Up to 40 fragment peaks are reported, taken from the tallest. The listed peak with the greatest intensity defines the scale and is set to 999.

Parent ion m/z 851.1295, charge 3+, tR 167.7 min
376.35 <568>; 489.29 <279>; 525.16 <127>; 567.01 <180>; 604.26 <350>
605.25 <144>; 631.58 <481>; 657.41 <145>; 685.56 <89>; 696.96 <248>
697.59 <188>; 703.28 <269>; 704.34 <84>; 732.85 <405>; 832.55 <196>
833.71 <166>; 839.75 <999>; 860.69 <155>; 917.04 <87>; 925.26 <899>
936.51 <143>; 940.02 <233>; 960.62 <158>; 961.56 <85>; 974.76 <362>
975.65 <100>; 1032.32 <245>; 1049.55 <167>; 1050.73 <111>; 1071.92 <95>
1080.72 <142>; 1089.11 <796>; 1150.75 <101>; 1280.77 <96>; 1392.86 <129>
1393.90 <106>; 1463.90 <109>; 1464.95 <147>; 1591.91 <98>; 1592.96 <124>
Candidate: [TMT6plex]-FLDEAMLTELAQQEVDLK[TMT6plex]
Chance of being right: 99%
PTMs: a TMT 6/10/11-plex tag on the N-terminus and a TMT 6/10/11-plex tag on K18 | Monoisotopic mass: 2550.3657 Da | Backbone bonds with an ion: 11 of 17 | Source protein: Small nuclear ribonucleoprotein component (PAPYR_3939, A0ABQ8UKZ9) | Residues: 975-992 | Taxon: Paratrimastix pyriformis | Observed mass: 2550.367 Da
Fragment matches:
- 376.35: y1
- 489.29: y2
- 604.26: y3
- 631.58: b9-H2O^2
- 685.56: y4-H2O
- 696.96: b10^2
- 703.28: y4
- 704.34: y4 iso1
- 732.85: b11^2
- 832.55: y5
- 860.69: b13^2
- 925.26: b14^2
- 936.51: b6
- 960.62: y6
- 961.56: y6 iso1
- 974.76: b15^2
- 1032.32: b16^2
- 1049.55: b7
- 1050.73: b7 iso1
- 1150.75: b8
- 1392.86: b10
- 1393.90: b10 iso1
- 1463.90: b11
- 1591.91: b12

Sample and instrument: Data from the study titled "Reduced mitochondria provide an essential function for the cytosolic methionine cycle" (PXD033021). Sampled organism(s): Paratrimastix pyriformis. The sample: material: cells; tmt channels: differential centrifugation subcellular fractions (LOPIT). Digestion was done with trypsin. MS2 spectra: CID, acquired on Orbitrap Fusion. Fragments were measured at unit resolution, so match them within 0.5 m/z.